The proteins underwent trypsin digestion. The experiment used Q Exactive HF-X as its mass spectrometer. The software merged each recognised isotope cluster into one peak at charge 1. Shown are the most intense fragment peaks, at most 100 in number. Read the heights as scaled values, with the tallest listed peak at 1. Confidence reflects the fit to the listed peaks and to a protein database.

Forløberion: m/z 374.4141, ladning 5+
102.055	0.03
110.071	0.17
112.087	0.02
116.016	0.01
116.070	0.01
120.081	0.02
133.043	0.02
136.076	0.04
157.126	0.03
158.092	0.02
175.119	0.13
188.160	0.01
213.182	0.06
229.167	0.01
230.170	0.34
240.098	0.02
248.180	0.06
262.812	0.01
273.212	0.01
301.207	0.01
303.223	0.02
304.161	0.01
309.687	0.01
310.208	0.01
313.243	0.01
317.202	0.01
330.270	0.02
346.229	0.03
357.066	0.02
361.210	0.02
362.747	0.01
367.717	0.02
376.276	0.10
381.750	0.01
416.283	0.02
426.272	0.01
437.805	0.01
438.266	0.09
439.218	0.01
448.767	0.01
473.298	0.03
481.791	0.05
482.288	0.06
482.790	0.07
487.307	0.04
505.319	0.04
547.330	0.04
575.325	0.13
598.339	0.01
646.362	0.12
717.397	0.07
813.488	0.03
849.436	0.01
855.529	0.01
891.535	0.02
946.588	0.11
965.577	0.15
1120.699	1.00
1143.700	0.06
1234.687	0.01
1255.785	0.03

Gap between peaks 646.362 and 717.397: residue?
The separation is 71.035, consistent with alanine (A) at residue mass 71.037.

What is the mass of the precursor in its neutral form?
Mass (neutral) 1867.034 Da, computed as (m/z − 1.00728) × 5.

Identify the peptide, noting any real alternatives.
(+229.16)-AHHAAC(+57.02)K(+229.16)EEK(+229.16)
Confidence: 0.99

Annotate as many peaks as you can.
- 102.055: imm E
- 110.071: imm H
- 133.043: imm C(cam)
- 230.170: intact tag
- 273.212: a1
- 301.207: b1
- 376.276: y1
- 438.266: b2
- 439.218: b6^2
- 487.307: y2-H2O
- 505.319: y2
- 547.330: a3
- 575.325: b3
- 646.362: b4
- 717.397: b5
- 1234.687: b7

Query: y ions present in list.
y1 and y2.

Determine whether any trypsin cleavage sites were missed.
1, after K7.

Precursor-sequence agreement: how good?
-0.1 ppm, based on a calculated m/z of 374.4141.

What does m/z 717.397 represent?
m/z 717.397 represents b5, namely the first 5 residues (AHHAA), charge 1+.